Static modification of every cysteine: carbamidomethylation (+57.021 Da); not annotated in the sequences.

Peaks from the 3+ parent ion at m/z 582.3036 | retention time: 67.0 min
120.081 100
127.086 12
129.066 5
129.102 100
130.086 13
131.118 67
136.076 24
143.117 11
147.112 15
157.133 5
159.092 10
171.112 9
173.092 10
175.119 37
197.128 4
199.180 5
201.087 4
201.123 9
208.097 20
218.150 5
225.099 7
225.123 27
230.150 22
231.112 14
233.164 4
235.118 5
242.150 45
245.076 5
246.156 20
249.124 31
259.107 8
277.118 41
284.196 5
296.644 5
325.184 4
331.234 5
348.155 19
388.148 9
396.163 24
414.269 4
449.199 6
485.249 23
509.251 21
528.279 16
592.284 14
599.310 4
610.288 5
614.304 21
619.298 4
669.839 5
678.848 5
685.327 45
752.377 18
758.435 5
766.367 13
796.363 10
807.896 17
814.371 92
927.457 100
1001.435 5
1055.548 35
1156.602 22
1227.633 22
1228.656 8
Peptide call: LQFEATKIEAEFYR
How sure: 0.99
Elemental formula: C81H121N19O24 | Precursor error: +3.3 ppm | Cleavages seen: 10 of 13 | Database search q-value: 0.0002 | From protein: Nucleosome assembly protein 1-like 1 (DPMN_000797, A0A9D4RQ98) | Protein's organism: Dreissena polymorpha | Order not fixed by the main ion series: L1-Q2, A10-E11, F12-Y13
Annotation:
120.081,imm. F
136.076,imm. Y
173.092,int(AT)
175.119,y1
201.087,int(EA)
225.123,b2-NH3
230.150,int(TK)
242.150,b2
249.124,int(FE-CO)
259.107,int(FE-H2O)
277.118,int(FE)
348.155,int(FEA)
414.269,int(ATKI)
449.199,int(FEAT)
485.249,y3
528.279,y8++
669.839,y11-H2O++
678.848,y11++
685.327,y5
752.377,y12++
796.363,y6-H2O
807.896,y13-NH3++
814.371,y6
927.457,y7
1055.548,y8
1156.602,y9
1227.633,y10

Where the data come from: Species: Dreissena polymorpha. Peptides were produced with trypsin as the protease. The mass spectrometer used for acquisition was Q Exactive HF.